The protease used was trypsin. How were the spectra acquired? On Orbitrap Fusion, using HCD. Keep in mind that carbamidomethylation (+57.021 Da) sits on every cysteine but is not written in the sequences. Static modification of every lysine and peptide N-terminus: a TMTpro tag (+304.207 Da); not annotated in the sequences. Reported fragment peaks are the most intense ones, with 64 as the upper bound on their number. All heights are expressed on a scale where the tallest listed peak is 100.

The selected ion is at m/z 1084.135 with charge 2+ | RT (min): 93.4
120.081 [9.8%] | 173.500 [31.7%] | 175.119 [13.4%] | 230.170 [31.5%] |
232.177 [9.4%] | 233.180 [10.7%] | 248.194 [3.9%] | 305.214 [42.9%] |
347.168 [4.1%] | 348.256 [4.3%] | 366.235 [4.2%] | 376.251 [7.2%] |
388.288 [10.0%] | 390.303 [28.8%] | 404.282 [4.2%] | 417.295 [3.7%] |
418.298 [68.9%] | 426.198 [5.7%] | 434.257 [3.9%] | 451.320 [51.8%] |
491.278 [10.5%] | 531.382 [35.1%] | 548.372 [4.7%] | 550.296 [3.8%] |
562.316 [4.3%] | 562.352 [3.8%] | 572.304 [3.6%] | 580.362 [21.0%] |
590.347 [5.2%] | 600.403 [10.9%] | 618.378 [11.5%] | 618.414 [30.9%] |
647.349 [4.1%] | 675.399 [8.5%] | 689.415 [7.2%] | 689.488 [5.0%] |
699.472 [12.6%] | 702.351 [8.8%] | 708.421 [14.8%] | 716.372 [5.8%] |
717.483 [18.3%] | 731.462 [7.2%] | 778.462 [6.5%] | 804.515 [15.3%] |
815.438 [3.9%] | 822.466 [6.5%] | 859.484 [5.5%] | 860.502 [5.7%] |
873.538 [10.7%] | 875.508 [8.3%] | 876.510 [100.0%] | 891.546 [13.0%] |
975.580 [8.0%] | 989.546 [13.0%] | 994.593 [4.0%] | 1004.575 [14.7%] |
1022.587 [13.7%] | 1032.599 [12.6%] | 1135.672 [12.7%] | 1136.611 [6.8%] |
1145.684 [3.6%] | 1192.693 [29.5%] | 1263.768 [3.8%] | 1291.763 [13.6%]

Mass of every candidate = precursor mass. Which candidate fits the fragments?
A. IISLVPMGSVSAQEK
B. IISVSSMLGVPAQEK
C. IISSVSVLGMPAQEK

B fits best. How many b and y ions does each candidate match? 7 for A, 17 for B and 11 for C.

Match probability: 0.99
What each peak is: 451.320: y1, 580.362: y2, 708.421: y3, 876.510: y5, 975.580: y6, 1032.599: y7, 1145.684: y8, 418.298: b1, 531.382: b2, 618.414: b3, 717.483: b4, 804.515: b5, 891.546: b6, 1022.587: b7, 1135.672: b8, 1192.693: b9, 1291.763: b10, 562.352: y2-H2O, 859.484: y5-NH3, 600.403: b3-H2O, 699.472: b4-H2O, 873.538: b6-H2O, 1004.575: b7-H2O, 390.303: a1, 689.488: a4, 994.593: a7, 1263.768: a10, 426.198: internal PAQE, 305.214: tag ion